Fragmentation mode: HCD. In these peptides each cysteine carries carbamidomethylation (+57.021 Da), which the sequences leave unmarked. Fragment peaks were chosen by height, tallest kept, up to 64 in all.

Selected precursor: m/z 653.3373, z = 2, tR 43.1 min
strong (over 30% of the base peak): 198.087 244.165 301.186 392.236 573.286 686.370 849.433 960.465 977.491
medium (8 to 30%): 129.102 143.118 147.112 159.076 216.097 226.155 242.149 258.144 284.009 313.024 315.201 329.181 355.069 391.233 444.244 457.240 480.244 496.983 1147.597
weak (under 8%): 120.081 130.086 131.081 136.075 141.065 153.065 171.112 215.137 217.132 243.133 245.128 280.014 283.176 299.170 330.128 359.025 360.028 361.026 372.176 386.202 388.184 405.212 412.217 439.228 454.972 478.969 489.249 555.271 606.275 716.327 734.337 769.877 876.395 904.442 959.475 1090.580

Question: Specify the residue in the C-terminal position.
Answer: Lysine, written K.

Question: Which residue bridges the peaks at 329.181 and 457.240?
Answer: The match is glutamine (Q): gap 128.059, residue mass 128.059.

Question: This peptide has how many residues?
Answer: 12 residues long.

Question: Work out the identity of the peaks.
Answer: y1 +K 147.112 | y2 +P 244.165 | y3 +A 315.201 | y4 +E 444.244 | y5 +E 573.286 | y6 +L 686.370 | y7 +Y 849.433 | y8 +Q 977.491 | y8 2+ 489.249 | y9 +L 1090.580 | y10 +G 1147.597 | b2 +AS 159.076 | b3 +G 216.097 | b4 +L 329.181 | b5 +Q 457.240 | y1-H2O 129.102 | y1-NH3 130.086 | y2-H2O 226.155 | y5-H2O 555.271 | y8-H2O 959.475 | y8-NH3 960.465 | y8-H2O 2+ 480.244 | b2-H2O 141.065 | b3-H2O 198.087 | b5-H2O 439.228 | a2 131.081 | a4 301.186 | internal GL-CO 143.118 | internal GL 171.112 | internal LE-CO 215.137 | internal LQ 242.149 | internal LE 243.133 | internal SGL 258.144 | internal GLQ 299.170 | internal EEA 330.128 | internal LEE 372.176 | internal SGLQ 386.202 | internal LQY 405.212 | imm. Y 136.075

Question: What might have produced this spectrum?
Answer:
* ASGLQYLEEAPK (prob. 0.99)